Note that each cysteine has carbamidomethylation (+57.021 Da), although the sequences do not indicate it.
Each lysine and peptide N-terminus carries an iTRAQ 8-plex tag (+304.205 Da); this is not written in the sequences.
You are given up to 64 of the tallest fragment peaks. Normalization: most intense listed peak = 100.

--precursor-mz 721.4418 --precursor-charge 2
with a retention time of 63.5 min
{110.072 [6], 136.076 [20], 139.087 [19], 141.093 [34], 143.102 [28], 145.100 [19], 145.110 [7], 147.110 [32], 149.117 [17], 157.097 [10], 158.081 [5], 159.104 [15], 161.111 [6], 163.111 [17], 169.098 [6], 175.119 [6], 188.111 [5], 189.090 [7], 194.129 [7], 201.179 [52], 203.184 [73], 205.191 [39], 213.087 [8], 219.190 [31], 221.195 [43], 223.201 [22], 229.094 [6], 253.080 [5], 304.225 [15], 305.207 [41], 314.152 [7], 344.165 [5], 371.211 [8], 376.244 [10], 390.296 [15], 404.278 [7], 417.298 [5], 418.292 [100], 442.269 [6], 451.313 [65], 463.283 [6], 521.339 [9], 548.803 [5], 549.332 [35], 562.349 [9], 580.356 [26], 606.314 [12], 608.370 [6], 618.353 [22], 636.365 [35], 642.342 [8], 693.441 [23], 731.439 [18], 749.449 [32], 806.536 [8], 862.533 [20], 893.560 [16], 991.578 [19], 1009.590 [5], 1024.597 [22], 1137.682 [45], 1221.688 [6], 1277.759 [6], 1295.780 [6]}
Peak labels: 451.31 -> y1 +K; 580.36 -> y2 +E; 693.44 -> y3 +L; 806.54 -> y4 +L; 893.56 -> y5 +S; 1024.60 -> y6 +M; 418.29 -> b1 +L; 549.33 -> b2 +M; 636.37 -> b3 +S; 749.45 -> b4 +L; 862.53 -> b5 +L; 991.58 -> b6 +E; 562.35 -> y2-H2O; 618.35 -> b3-H2O; 731.44 -> b4-H2O; 390.30 -> a1; 521.34 -> a2; 608.37 -> a3
Leading candidate: LMSLLEK - 99%
Modifications: only the fixed ones | Formula: C51[13C]14H116N14[15N]2O17S | Calculated monoisotopic mass: 1440.8835 Da | Precursor mass error: -10.0 ppm | Intensity explained: 39% | Bond coverage: 6 of 6 | Precursor neutral mass: 1440.869 Da

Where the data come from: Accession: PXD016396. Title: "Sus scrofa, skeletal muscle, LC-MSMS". The origin of the sample is Sus scrofa domesticus. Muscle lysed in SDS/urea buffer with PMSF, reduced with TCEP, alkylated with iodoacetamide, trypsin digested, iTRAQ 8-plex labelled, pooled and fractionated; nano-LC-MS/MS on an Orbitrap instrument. Recorded for this sample: run type: fraction series; strain: Duroc x Landrace x Large White crossbred; material: longissimus dorsi skeletal muscle; multiplexed diets: control (1.31% lysine), lysine deficiency (0.83% lysine), lysine rescue, pooled reference; fraction: 8. The protease here was trypsin. MS/MS on Orbitrap Fusion, fragmentation by HCD.